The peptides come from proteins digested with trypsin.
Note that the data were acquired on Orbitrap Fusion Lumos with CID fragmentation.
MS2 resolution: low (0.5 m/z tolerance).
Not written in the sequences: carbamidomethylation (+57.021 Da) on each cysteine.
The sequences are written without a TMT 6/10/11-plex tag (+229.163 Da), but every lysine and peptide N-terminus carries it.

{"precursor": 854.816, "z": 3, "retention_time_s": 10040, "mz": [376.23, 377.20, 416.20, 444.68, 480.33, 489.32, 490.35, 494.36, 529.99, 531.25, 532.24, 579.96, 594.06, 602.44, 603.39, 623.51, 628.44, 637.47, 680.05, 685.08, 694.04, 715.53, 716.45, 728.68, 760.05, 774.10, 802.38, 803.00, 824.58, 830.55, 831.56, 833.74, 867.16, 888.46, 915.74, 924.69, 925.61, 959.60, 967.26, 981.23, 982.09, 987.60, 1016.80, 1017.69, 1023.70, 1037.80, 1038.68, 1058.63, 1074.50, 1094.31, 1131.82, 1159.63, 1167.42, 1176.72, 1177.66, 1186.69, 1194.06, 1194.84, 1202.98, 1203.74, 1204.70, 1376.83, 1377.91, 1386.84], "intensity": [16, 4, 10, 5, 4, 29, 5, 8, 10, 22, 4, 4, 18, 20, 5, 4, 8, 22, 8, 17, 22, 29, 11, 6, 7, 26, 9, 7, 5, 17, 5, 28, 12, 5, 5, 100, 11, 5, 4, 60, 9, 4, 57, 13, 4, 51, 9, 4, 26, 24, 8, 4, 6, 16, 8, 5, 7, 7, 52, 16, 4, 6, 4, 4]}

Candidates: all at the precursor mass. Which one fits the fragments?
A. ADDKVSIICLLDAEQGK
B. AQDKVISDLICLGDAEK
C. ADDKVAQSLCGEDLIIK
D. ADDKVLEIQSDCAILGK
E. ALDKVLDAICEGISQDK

ADDKVAQSLCGEDLIIK, listed as C. Matched b and y ions by option: 12 for A, 4 for B, 32 for C, 11 for D and 4 for E.

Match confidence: secure, 99%
Peak identities: 924.69: b13++, 981.23: b14++, 1016.80: y14++, 1037.80: b15++, 489.32: y2+, 715.53: y4+, 1074.50: y15++, 774.10: b10++, 1094.31: b16++, 694.04: b9++, 637.47: b8++, 531.25: b3+, 602.44: y3+, 594.06: b7++, 830.55: y5+, 685.08: b9-H2O++, 1176.72: y8+, 376.23: y1+, 867.16: b12++, 716.45: y4+ 13C, 529.99: b6++, 416.20: b2+, 802.38: b11++, 628.44: b8-H2O++, 680.05: y10-H2O++, 494.36: b5++, 1131.82: y16++, 1177.66: y8+ 13C, 1376.83: y10+, 603.39: y3+ 13C, 1186.69: b7+, 490.35: y2+ 13C, 444.68: b4++, 831.56: y5+ 13C, 888.46: b4+, 959.60: y6+, 1058.63: b6+, 377.20: y1+ 13C, 579.96: y8-H2O++, 480.33: y6++, 1159.63: y8-NH3+, 1377.91: y10+ 13C, 532.24: b3+ 13C, 1386.84: b9+, 987.60: b5+